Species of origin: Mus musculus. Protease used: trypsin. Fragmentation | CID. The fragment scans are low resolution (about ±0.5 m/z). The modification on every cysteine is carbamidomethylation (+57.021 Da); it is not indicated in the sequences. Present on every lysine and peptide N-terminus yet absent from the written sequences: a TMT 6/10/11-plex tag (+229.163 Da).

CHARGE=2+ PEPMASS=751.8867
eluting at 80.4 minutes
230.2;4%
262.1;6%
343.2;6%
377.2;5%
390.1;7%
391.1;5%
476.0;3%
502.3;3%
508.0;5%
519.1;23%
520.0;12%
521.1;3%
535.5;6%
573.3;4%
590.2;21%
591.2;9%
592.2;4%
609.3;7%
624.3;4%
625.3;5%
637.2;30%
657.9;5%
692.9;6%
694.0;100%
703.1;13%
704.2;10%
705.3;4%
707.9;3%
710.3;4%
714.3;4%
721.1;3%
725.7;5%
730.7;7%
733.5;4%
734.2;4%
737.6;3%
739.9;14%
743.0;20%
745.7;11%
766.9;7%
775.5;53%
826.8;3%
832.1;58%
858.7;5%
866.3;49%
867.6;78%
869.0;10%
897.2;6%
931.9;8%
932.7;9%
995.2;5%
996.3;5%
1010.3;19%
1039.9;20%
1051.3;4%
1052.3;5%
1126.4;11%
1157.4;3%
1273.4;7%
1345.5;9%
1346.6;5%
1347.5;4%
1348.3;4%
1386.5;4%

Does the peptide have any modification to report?
The answer is no.

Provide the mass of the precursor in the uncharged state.
That works out to 1501.759 Da: (m/z − 1.00728) × 2.

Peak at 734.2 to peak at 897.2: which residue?
The interval measures 163.0 and matches tyrosine (Y), residue mass 163.1.

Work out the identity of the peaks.
y7 (866.3), y8 +E (995.2), y9 +M (1126.4), b1 +F (377.2), b2 +M (508.0), b3 +E (637.2), b4 +P (734.2), b5 +Y (897.2), b6 +I (1010.3), b7 +F (1157.4), a3 (609.3), parent-H2O 2+ (743.0)

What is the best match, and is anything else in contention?
FMEPYIFGNR
Certainty: 99%

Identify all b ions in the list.
b1, b2, b3, b4, b5, b6 and b7.

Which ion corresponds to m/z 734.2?
m/z 734.2 is labelled b4, which refers to the first 4 residues (FMEP), charge 1+.

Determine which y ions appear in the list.
y7, y8 and y9.

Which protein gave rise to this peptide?
Small ribosomal subunit protein uS2m (Mrps2, Q924T2), residues 98 to 107.